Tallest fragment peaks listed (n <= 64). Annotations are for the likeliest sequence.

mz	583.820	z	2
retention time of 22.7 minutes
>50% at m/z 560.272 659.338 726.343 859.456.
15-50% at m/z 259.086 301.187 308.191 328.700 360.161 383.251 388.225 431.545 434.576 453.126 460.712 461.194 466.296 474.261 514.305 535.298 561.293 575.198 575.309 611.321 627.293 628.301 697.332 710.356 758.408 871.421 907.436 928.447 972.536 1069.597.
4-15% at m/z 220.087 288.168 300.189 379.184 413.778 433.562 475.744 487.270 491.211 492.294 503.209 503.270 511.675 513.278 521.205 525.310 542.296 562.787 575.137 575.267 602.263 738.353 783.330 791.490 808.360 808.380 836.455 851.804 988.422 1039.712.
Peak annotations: y4 388.225; y6 +GD 560.272; y7 +V 659.338; y8 +V 758.408; y9 +T 859.456; y10 +I 972.536; y11 +P 1069.597; y11^2 535.298; b3 +PPI 308.191; parent-NH3^2 575.309; int. TVV 300.189
Shortlist:
* PPITVVGDVGGR (very high)
Monoisotopic mass: 1165.6455 Da
Matched intensity: 31%
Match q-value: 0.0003
Order taken from the database: G7-D8, V9-R12

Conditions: Protease: trypsin. Note that the instrument was timsTOF Pro.